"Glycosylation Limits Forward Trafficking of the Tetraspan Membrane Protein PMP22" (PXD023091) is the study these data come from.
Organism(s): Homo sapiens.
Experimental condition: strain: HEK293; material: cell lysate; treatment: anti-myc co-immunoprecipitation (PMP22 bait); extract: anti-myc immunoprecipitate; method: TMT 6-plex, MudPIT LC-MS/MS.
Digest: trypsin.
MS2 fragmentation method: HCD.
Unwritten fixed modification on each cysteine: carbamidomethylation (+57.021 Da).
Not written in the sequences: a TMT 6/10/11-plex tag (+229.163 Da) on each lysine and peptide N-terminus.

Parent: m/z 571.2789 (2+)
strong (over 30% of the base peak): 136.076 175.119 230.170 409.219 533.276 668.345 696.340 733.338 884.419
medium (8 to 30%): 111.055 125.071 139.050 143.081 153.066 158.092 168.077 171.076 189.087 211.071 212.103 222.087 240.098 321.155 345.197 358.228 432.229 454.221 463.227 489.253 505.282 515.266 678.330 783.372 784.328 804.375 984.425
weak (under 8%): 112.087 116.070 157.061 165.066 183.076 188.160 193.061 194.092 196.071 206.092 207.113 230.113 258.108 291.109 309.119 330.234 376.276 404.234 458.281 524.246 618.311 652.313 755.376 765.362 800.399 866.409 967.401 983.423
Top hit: QMEDAYR
Conf.: 0.98
PTMs: only the fixed ones | Formula: C45[13C]4H77N12[15N]O16S | Precursor error: -0.4 ppm | Protein match: Uncharacterized protein NKAPD1 (NKAPD1, Q6ZUT1) | Location: 39-45 | Precursor neutral mass: 1140.543 Da | Order taken from the database: M2-E3
What each peak is: 112.087 immonium R-NH3, 136.076 immonium Y, 158.092 y1-NH3, 175.119 y1, 230.170 cleaved tag, 321.155 y2-NH3, 330.234 a1, 358.228 b1, 409.219 y3, 524.246 y4, 618.311 b3, 733.338 b4, 784.328 y6, 804.375 b5